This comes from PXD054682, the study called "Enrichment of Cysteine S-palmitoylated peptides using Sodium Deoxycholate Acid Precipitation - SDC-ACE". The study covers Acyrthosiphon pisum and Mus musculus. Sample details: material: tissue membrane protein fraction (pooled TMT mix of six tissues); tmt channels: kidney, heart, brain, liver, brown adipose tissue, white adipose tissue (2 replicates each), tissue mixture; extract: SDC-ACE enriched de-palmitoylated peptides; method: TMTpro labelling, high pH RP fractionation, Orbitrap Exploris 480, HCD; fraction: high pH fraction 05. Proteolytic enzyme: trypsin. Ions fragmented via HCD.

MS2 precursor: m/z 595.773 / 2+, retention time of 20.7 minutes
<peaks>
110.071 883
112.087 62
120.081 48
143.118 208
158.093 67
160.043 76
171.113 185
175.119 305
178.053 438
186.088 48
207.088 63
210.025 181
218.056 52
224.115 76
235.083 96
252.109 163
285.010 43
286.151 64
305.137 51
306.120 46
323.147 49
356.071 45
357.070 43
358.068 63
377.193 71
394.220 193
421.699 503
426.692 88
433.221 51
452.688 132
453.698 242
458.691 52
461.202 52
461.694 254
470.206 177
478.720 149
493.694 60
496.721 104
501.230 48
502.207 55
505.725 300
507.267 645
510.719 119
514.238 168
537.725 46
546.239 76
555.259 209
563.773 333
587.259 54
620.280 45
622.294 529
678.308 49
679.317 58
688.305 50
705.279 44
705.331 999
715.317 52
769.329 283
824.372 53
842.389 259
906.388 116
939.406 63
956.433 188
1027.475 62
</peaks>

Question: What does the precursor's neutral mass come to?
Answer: 1189.531 Da, where the mass equals 2 times (m/z − 1.00728).

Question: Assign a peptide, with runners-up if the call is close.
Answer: VANHM[+15.9949]DGFQR
Confidence: almost certain

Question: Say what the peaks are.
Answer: imm(H) (110.071), imm(R-NH3) (112.087), imm(F) (120.081), a(2) (143.118), y(1)-NH3 (158.093), b(2) (171.113), y(1) (175.119), y(2)-NH3 (286.151), internal ANH (323.147), y(7)-CH4SO++ (421.699), y(3)-NH3 (433.221), y(7)++ (453.698), y(8)-CH4SO++ (478.720), y(8)-NH3++ (502.207), y(4) (507.267), y(8)++ (510.719), y(9)-CH4SO++ (514.238), y(9)-NH3++ (537.725), y(9)++ (546.239), p-CH4SO++ (563.773), p-NH3++ (587.259), b(6)-CH4SO (620.280), y(5) (622.294), y(6)-CH4SO (705.331), y(6) (769.329), b(8)-CH4SO (824.372), y(7)-CH4SO (842.389), y(7) (906.388), y(8)-CH4SO (956.433), y(9)-CH4SO (1027.475)

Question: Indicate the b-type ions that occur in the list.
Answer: b2.

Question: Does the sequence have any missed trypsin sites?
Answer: No site was missed.

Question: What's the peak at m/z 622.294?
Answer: The signal at m/z 622.294 corresponds to y(5), namely the last 5 residues (DGFQR), charge 1+.